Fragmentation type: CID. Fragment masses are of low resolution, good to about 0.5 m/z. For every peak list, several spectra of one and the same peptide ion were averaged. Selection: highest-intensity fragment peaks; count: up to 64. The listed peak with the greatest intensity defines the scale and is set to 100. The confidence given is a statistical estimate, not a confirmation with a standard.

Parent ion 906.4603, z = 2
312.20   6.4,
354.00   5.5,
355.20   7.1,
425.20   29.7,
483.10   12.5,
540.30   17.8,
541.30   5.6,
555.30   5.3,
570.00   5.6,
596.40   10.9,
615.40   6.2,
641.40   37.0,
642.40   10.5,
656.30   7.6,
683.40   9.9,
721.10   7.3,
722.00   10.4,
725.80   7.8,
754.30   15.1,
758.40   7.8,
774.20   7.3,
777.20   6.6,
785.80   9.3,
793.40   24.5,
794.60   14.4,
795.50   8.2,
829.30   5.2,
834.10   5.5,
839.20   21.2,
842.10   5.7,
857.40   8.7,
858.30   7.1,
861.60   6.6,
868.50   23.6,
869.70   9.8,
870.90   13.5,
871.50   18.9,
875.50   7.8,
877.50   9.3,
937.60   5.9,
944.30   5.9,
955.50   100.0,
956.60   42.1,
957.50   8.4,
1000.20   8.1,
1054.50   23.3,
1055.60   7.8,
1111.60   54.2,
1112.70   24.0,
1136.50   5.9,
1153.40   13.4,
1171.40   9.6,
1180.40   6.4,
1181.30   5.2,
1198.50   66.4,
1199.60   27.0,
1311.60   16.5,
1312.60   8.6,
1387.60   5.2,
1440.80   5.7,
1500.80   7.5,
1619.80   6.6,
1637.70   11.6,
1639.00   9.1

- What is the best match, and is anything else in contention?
  ELEELSGVSNITDIHR
Assignment confidence: 99%

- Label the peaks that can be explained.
  y2: 312.20
y3: 425.20
y4: 540.30
y5: 641.40
y6: 754.30
y7: 868.50
y8: 955.50
y9: 1054.50
y10: 1111.60
y11: 1198.50
y12: 1311.60
y12(2+): 656.30
y13: 1440.80
y13(2+): 721.10
y14(2+): 785.80
y15(2+): 842.10
b7: 758.40
b8: 857.40
b9: 944.30
b11: 1171.40
b13: 1387.60
b14: 1500.80
b15: 1637.70
y8-H2O: 937.60
b3-H2O: 354.00
b4-H2O: 483.10
b5-H2O: 596.40
b6-H2O: 683.40
b8-H2O: 839.20
b11-H2O: 1153.40
b15-H2O: 1619.80
a8: 829.30
y4+i: 541.30
y5+i: 642.40
y8+i: 956.60
y9+i: 1055.60
y10+i: 1112.70
y11+i: 1199.60
y12+i: 1312.60